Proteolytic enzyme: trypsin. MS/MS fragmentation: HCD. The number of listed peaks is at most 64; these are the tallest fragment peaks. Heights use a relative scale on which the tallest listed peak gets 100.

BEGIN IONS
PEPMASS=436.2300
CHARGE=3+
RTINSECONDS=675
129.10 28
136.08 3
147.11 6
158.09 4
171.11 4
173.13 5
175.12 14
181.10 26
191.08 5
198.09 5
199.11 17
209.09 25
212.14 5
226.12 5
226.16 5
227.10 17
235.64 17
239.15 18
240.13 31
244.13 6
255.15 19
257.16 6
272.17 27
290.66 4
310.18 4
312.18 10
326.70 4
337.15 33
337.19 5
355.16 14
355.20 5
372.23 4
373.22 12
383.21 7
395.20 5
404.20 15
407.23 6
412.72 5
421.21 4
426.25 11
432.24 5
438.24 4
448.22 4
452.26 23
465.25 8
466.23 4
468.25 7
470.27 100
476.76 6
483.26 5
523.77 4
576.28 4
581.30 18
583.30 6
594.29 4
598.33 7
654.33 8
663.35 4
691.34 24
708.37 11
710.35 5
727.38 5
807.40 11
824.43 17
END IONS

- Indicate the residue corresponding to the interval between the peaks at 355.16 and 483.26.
  Observed difference: 128.10. Matching residue: lysine (K). Residue mass: 128.09.

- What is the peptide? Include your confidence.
  #1 EPQKPEQPTPR, probability 0.99

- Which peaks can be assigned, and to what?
  y1-NH3	158.09
y1	175.12
a2	199.11
b2-H2O	209.09
internal-PQ	226.12
internal-KP	226.16
b2	227.10
y4^2+	235.64
y2-NH3	255.15
internal-QK	257.16
y2	272.17
y5-H2O^2+	290.66
b3-H2O	337.15
b3	355.16
y3	373.22
y7-NH3^2+	404.20
y7^2+	412.72
y4-H2O	452.26
b4-H2O	465.25
b4-NH3	466.23
y8-NH3^2+	468.25
y4	470.27
y8^2+	476.76
b4	483.26
y5-NH3	581.30
y5	598.33
b6-H2O	691.34
internal-PQKPEQ	708.37
y6-NH3	710.35
y6	727.38
y7-NH3	807.40
y7	824.43

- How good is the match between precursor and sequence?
  The expected m/z is 436.2298, making the error +0.3 ppm.

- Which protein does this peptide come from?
  WASH complex subunit 2A (WASHC2A, Q641Q2), residues 429 to 439; number of other genes with the same peptide: 1.